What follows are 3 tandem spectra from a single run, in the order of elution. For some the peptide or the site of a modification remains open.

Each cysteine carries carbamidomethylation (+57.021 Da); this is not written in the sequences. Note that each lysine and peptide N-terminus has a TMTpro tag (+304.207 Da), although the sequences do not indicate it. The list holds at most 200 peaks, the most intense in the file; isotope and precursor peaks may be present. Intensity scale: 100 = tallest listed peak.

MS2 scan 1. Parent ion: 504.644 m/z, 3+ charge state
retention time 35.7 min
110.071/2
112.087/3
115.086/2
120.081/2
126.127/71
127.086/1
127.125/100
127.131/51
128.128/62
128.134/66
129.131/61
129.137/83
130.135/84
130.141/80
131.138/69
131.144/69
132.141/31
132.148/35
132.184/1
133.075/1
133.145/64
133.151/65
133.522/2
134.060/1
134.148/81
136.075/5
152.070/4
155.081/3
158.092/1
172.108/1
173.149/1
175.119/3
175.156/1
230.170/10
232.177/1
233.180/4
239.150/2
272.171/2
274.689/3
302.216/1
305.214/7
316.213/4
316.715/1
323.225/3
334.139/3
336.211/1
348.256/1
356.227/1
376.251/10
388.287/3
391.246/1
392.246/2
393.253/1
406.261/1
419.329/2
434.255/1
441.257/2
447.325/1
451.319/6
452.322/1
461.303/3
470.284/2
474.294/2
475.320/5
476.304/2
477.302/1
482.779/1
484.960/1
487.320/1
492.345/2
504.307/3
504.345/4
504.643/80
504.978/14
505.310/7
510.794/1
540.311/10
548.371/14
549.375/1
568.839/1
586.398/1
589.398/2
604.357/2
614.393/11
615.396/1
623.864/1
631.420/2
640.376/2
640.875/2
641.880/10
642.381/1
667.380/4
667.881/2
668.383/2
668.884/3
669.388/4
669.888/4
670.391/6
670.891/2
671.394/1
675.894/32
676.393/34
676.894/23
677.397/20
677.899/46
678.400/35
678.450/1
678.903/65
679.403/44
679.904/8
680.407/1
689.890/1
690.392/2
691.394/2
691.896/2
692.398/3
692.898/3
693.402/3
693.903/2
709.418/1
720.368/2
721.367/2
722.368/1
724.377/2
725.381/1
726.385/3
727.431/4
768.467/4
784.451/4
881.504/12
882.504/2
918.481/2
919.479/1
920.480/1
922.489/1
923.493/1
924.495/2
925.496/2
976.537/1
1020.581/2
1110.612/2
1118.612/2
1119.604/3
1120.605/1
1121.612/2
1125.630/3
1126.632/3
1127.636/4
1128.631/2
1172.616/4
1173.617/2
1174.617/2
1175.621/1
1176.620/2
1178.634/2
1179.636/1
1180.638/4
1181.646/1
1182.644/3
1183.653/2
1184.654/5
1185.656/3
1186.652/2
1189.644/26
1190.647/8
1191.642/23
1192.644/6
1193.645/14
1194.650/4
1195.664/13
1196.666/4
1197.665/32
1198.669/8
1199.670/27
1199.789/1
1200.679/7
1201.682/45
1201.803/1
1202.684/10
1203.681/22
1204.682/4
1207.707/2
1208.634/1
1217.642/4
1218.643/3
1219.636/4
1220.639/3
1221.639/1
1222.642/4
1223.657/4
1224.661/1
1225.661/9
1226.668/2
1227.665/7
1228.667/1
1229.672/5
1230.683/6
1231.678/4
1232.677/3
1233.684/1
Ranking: none found
Observed mass: 1510.910 Da

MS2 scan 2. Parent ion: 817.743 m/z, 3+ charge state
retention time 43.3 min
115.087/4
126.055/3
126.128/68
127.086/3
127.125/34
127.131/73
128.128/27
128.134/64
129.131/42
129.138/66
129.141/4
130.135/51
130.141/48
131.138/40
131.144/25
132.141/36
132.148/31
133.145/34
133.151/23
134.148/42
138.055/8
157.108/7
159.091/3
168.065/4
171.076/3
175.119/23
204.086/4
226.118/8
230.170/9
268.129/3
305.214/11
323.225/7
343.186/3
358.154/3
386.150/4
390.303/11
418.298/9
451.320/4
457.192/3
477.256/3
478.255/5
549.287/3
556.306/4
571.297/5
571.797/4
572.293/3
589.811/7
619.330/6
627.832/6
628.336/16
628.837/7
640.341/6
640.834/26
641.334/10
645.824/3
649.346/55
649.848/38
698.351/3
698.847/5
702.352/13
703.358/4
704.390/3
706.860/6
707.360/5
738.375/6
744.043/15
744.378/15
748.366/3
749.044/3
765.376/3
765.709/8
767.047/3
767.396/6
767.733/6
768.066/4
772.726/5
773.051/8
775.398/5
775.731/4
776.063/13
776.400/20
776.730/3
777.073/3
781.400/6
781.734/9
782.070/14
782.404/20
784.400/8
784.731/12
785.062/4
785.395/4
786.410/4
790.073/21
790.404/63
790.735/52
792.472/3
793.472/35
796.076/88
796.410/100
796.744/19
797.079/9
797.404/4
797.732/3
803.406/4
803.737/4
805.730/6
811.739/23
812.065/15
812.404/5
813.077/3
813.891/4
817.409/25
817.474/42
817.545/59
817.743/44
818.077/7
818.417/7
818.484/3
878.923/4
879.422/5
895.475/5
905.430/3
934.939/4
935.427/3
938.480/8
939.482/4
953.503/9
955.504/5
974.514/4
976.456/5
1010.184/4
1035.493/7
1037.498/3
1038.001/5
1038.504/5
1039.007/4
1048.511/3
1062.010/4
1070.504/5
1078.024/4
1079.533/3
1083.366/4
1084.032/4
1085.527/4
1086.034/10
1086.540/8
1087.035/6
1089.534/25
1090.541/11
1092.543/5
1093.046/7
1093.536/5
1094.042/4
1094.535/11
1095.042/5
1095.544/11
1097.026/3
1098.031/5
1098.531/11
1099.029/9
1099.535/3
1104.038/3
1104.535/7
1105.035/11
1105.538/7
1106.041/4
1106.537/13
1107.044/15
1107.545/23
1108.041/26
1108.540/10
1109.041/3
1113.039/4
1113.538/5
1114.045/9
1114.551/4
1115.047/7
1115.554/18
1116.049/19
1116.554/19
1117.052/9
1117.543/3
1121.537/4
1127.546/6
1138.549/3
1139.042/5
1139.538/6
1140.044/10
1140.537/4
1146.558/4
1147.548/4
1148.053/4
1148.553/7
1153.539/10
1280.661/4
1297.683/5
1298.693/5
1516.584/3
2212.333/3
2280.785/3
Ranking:
  LM(ox)ENTEDWRPRPGTGQSR at M+1, 90%
Matched intensity: 59%
Protein match: PDZ and LIM domain protein 7 (PDLIM7, Q9NR12)
Protein positions: 148-165
Protein's organism: Homo sapiens
Observed mass: 2450.207 Da (M+1 peak)
Assignments: y1 = 175.12; y7 = 702.35; y9 = 955.50; y9++ = 478.26; y10++ = 556.31; y11 = 1297.68; y11++ = 649.35; y12++ = 706.86; y15++ = 878.92; b1 = 418.30; b7 = 1153.54; b9++ = 748.37; b17++ = 1138.55; y1-H2O = 157.11; y9-NH3 = 938.48; y11-NH3 = 1280.66; y11-H2O++ = 640.34; y11-NH3++ = 640.83; y12-NH3++ = 698.35; y16-NH3++ = 934.94; b4-H2O = 790.40; b6-CH4SO = 974.51; b7-CH4SO = 1089.53; b16-H2O++ = 1086.03; a1 = 390.30; parent-CH4SO+++ = 796.08; parent-NH3+++ = 811.74; parent+++ = 817.41; Imm-W = 159.09; cleaved tag = 305.21; reporter ion = 126.13; reporter ion = 127.13; reporter ion = 127.13; reporter ion = 128.13; reporter ion = 128.13; reporter ion = 129.13; reporter ion = 129.14; reporter ion = 129.14; reporter ion = 130.14; reporter ion = 130.14; reporter ion = 131.14; reporter ion = 131.14; reporter ion = 132.14; reporter ion = 132.15; reporter ion = 133.15; reporter ion = 133.15; reporter ion = 134.15; y11-NH3++ isotope = 641.33; y11++ isotope = 649.85; y12-NH3++ isotope = 698.85; y7 isotope = 703.36; y12++ isotope = 707.36; parent-CH4SO+++ isotope = 796.41; parent-CH4SO+++ 2nd isotope = 796.74; parent-CH4SO+++ 3rd isotope = 797.08; parent+++ isotope = 817.74; parent+++ 2nd isotope = 818.08; parent+++ 3rd isotope = 818.42; y15++ isotope = 879.42; y9-NH3 isotope = 939.48; b16-H2O++ isotope = 1086.54; b16-H2O++ 2nd isotope = 1087.04; b7-CH4SO isotope = 1090.54; b17++ isotope = 1139.04; b17++ 2nd isotope = 1139.54; b17++ 3rd isotope = 1140.04; y11 isotope = 1298.69

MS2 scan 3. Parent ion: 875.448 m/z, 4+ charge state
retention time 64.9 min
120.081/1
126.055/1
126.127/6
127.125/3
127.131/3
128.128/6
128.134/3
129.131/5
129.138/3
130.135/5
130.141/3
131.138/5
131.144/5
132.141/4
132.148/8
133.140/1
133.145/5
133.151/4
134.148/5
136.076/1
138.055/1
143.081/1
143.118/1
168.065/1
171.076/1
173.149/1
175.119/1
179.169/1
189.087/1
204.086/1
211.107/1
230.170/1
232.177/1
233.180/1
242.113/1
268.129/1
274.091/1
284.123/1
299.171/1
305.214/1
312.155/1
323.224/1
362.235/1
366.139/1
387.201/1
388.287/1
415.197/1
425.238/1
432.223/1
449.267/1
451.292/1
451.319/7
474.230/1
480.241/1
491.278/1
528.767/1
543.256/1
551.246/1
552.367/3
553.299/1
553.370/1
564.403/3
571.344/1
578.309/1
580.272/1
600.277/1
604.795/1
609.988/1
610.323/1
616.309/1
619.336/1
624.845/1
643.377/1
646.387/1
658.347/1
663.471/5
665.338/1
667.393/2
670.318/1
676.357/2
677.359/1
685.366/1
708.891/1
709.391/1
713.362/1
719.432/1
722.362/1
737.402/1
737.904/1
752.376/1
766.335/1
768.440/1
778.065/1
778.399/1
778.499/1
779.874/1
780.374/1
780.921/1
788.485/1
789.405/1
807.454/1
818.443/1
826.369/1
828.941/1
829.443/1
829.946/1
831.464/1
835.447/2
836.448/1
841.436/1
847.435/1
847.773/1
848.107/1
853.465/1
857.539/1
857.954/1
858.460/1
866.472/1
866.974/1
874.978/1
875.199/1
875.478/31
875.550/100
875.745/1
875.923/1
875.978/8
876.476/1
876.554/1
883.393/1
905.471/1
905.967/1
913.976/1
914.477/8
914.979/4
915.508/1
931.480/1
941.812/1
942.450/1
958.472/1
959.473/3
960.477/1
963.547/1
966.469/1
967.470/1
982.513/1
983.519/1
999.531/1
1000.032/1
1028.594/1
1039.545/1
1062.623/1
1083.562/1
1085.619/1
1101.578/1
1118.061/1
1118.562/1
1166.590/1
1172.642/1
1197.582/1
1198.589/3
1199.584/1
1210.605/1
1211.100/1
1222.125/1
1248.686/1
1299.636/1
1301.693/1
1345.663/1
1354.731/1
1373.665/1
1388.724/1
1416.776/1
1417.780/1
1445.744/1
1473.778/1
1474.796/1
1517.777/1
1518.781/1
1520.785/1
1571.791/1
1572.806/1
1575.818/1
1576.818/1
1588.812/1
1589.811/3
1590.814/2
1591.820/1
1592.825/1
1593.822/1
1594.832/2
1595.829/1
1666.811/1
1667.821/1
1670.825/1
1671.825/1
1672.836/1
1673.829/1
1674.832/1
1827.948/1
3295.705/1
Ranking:
  GEQGP(ox)P(ox)GPP(ox)GFQGLP(ox)GPSGPAGEVGKP(ox)GER, 75%
  something unlisted, 25%
Observed mass: 3497.763 Da
Assignments: y1 = 175.12; y4 = 474.23; y6 = 963.55; y7 = 1062.62; y9 = 1248.69; y9++ = 624.85; y11 = 1416.78; y11++ = 708.89; y12++ = 737.40; y13++ = 780.92; y14++ = 829.44; y14+++ = 553.30; y15++ = 857.95; y16 = 1827.95; y16++ = 914.48; y16+++ = 609.99; y18++ = 999.53; y22++ = 1222.13; y23+++ = 847.44; y26+++ = 941.81; b1 = 362.24; b2 = 491.28; b3 = 619.34; b4 = 676.36; b5 = 789.41; b7 = 959.47; b11 = 1373.67; b14 = 1671.83; y16-H2O++ = 905.47; b4-H2O = 658.35; b7-NH3 = 942.45; b28-NH3++ = 1589.81; a7 = 931.48; a11 = 1345.66; internal GPS = 242.11; internal P(ox)GP = 268.13; internal GP(ox)P(ox) = 284.12; internal QGL = 299.17; internal PP(ox)GF = 415.20; internal PP(ox)GFQ = 543.26; internal P(ox)P(ox)GPP(ox)G = 551.25; internal PP(ox)GFQG = 600.28; internal P(ox)GFQGL = 616.31; Imm-F = 120.08; cleaved tag = 305.21; reporter ion = 126.13; reporter ion = 127.13; reporter ion = 127.13; reporter ion = 128.13; reporter ion = 128.13; reporter ion = 129.13; reporter ion = 129.14; reporter ion = 130.14; reporter ion = 130.14; reporter ion = 131.14; reporter ion = 131.14; reporter ion = 132.14; reporter ion = 132.15; reporter ion = 133.14; reporter ion = 133.15; reporter ion = 133.15; reporter ion = 134.15; y16+++ isotope = 610.32; b4 isotope = 677.36; y11++ isotope = 709.39; y12++ isotope = 737.90; y14++ isotope = 829.95; y23+++ isotope = 847.77; y23+++ 2nd isotope = 848.11; y15++ isotope = 858.46; y16-H2O++ isotope = 905.97; y16++ isotope = 914.98; b7 isotope = 960.48; y18++ isotope = 1000.03; y11 isotope = 1417.78; b14 isotope = 1672.84

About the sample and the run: Sample from Homo sapiens. Cleavage enzyme: trypsin. Recorded with HCD fragmentation (instrument: Orbitrap Exploris 480).